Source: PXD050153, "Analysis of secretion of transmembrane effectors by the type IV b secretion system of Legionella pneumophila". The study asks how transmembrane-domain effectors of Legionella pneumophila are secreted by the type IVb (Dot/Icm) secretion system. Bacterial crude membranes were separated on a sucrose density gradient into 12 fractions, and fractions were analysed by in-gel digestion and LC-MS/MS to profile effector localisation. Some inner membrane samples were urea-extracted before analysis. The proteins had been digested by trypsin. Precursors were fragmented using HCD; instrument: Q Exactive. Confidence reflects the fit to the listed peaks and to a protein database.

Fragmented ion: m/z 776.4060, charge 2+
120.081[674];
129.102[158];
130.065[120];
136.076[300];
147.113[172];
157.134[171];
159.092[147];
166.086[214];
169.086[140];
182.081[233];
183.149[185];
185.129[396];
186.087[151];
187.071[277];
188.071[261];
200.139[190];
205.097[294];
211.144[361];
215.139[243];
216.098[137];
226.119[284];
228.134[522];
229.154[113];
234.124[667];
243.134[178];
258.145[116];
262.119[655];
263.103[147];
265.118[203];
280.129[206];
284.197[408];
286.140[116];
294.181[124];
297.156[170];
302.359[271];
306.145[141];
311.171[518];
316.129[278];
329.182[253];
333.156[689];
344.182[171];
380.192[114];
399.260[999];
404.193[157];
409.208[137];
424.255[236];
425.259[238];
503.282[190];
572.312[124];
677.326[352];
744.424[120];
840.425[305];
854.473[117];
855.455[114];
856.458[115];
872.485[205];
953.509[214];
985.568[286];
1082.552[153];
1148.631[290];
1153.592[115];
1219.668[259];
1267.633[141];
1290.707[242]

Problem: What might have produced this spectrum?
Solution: NFAAYLQQLNLEK
Posterior probability: 0.90

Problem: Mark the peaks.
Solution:
m/z 120.081: immonium F
m/z 129.102: y1-18
m/z 136.076: immonium Y
m/z 147.113: y1
m/z 234.124: a2
m/z 258.145: y2-18
m/z 262.119: b2
m/z 306.145: internal AAY
m/z 316.129: b3-17
m/z 333.156: b3
m/z 404.193: b4
m/z 503.282: y4
m/z 744.424: y6
m/z 854.473: y7-18
m/z 855.455: y7-17
m/z 856.458: y7-17 13C
m/z 872.485: y7
m/z 985.568: y8
m/z 1148.631: y9
m/z 1219.668: y10
m/z 1290.707: y11

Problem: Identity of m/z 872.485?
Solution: Peak m/z 872.485 -> y7: the last 7 residues (QQLNLEK), charge 1+.

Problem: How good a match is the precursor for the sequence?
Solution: Calculated m/z 776.4119 implies an error of -7.6 ppm.

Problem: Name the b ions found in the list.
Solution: b2, b3 and b4.